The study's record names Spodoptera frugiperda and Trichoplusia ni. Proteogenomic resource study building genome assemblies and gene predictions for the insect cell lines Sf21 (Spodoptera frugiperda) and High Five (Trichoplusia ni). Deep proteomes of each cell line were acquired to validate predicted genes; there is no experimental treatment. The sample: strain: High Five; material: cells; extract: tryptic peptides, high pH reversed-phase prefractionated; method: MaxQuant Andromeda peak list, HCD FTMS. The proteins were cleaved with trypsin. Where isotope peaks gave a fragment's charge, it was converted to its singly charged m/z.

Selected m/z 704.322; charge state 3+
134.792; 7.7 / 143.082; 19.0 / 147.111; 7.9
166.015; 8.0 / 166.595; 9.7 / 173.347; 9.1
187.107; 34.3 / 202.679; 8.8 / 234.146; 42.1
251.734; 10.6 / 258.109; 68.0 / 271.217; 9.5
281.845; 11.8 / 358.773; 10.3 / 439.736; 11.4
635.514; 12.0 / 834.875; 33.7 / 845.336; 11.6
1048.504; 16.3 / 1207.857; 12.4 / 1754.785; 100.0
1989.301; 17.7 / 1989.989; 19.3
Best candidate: AADVSSTESSQHQGSEYISK
Probability correct: 90%
Mods: none; Chemical formula: C86H135N25O37; Calculated mass: 2109.9451 Da; Bonds covered: 6 of 19; Source protein: Gamma-soluble NSF attachment protein (LOC113506608, A0A7E5WWM3); Location: 139-158; Species: Trichoplusia ni; Order not shown by the fragments: S5-Q11, H12-I18
Assigned peaks: 147.111 = y(1), 234.146 = y(2), 1048.504 = y(9), 1754.785 = y(16), 143.082 = b(2), 258.109 = b(3), 187.107 = internal-VS